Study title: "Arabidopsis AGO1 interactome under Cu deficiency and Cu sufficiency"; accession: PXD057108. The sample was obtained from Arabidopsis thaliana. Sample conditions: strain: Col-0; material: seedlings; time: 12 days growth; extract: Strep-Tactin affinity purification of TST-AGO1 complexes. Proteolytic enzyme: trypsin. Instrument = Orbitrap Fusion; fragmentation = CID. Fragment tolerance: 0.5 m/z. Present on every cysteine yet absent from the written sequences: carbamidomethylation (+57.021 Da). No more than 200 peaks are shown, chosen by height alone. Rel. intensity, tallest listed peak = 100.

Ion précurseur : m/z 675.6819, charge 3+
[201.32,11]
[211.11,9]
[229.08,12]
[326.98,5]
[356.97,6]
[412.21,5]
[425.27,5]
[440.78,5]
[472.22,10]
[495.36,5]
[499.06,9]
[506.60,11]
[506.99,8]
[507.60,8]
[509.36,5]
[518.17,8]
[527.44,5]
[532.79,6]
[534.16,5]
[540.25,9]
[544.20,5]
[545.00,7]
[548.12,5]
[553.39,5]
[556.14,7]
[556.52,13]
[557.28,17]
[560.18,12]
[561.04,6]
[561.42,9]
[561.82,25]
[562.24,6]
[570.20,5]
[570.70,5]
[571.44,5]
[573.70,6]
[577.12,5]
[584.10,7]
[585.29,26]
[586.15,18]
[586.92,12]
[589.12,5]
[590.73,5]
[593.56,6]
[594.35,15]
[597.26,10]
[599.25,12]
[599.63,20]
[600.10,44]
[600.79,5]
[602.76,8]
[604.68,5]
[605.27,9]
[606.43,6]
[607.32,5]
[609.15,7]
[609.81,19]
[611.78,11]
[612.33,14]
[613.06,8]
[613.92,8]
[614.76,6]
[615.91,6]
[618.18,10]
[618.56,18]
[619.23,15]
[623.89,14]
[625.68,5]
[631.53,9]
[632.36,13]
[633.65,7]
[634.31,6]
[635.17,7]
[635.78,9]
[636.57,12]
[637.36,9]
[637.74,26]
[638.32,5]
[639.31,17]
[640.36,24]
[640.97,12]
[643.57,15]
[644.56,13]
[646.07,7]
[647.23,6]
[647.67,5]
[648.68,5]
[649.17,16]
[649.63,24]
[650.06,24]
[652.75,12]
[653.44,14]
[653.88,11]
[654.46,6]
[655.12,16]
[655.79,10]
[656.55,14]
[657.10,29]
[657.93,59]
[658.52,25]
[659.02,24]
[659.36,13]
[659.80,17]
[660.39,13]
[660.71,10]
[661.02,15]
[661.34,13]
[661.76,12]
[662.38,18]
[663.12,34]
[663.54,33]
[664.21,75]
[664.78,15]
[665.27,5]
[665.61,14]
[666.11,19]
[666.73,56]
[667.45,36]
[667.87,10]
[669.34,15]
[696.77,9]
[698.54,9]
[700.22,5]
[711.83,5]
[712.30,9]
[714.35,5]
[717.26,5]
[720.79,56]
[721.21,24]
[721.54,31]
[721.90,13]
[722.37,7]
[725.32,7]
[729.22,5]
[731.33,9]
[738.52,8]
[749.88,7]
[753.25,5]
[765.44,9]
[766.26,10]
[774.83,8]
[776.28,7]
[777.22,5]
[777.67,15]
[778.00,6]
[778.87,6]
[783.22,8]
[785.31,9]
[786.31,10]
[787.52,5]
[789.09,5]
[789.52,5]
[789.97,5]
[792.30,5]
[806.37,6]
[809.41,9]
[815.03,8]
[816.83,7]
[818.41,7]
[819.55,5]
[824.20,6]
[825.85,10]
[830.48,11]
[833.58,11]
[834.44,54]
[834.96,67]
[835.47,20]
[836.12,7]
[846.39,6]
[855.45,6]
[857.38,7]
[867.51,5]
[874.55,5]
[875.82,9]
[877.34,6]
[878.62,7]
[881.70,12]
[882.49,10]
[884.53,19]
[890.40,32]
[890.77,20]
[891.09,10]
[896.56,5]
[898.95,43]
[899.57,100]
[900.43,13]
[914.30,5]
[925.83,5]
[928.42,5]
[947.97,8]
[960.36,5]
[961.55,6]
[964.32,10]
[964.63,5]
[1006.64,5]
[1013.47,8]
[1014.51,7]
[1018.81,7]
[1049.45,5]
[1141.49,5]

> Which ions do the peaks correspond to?
599.25 is y6, 698.54 is y7 +V, 785.31 is y8 +S, 884.53 is y9 +V, 506.99 is y10²⁺ +K, 556.52 is y11²⁺ +V, 720.79 is y14²⁺ +VDD, 777.67 is y15²⁺ +L, 834.44 is y16²⁺ +N, 898.95 is y17²⁺ +E, 600.10 is y17³⁺, 229.08 is b2 +DL, 472.22 is b4 +EN, 585.29 is b5 +L, 1013.47 is b9, 1141.49 is b10 +K, 664.21 is b12²⁺ +VS, 211.11 is b2-H2O, 1014.51 is b9+i

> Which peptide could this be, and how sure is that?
{"DLENLVDDVKVSVGNSHGK": "99%"}

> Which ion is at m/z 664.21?
m/z 664.21 corresponds to b12²⁺, i.e. the first 12 residues (DLENLVDDVKVS), charge 2+.

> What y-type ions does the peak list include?
y6, y7, y8, y9, y10, y11, y14, y15, y16 and y17.

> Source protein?
AT5G14540 protein (At5g14540, B9DHK3), residues 161 to 179; it is shared, with other genes numbering 2.